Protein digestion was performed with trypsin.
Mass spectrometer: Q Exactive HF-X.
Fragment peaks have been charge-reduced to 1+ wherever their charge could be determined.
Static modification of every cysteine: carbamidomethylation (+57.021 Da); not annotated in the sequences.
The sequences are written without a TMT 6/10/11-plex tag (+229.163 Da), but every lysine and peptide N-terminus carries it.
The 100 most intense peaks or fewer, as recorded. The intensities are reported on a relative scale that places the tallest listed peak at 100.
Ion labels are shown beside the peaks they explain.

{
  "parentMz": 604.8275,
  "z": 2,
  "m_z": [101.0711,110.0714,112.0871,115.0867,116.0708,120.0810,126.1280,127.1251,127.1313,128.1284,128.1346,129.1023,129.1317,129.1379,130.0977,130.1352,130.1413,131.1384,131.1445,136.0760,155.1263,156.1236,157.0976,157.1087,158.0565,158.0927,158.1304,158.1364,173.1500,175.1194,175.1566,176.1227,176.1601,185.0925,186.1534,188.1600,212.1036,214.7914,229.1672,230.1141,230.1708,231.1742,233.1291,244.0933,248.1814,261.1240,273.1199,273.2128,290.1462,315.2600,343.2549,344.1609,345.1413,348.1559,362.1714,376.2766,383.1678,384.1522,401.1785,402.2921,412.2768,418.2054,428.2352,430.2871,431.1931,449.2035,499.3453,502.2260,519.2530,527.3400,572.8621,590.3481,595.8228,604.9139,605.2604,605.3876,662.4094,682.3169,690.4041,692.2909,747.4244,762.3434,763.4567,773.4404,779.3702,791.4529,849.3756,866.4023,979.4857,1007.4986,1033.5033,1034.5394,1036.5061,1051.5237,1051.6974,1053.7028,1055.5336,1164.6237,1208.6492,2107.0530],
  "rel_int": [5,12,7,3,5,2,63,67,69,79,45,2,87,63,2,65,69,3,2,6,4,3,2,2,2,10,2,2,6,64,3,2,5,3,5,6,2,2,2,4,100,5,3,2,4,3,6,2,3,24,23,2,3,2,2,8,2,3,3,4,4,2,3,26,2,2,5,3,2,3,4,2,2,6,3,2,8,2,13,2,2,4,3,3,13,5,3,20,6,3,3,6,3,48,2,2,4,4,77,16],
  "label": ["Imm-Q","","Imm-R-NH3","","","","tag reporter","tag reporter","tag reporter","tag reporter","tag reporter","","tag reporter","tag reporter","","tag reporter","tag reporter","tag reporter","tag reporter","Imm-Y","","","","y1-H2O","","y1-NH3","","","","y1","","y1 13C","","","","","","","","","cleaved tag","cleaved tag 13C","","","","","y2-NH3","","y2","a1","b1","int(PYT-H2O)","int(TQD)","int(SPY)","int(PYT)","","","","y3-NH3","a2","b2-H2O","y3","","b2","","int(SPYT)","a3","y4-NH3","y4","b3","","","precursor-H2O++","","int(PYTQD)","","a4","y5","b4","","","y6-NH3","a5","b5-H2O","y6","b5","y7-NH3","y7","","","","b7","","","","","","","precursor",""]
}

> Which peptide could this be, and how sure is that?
{"ISPYTQDR": 0.99}

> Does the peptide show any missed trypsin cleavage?
Count: 0.

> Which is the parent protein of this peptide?
Bifunctional 3'-phosphoadenosine 5'-phosphosulfate synthase 1 (PAPSS1, O43252), residues 132 to 139.

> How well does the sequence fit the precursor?
From the calculated m/z, 604.8273, an error of +0.4 ppm follows.

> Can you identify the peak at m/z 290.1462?
The signal at m/z 290.1462 is annotated y2: the last 2 residues (DR), charge 1+.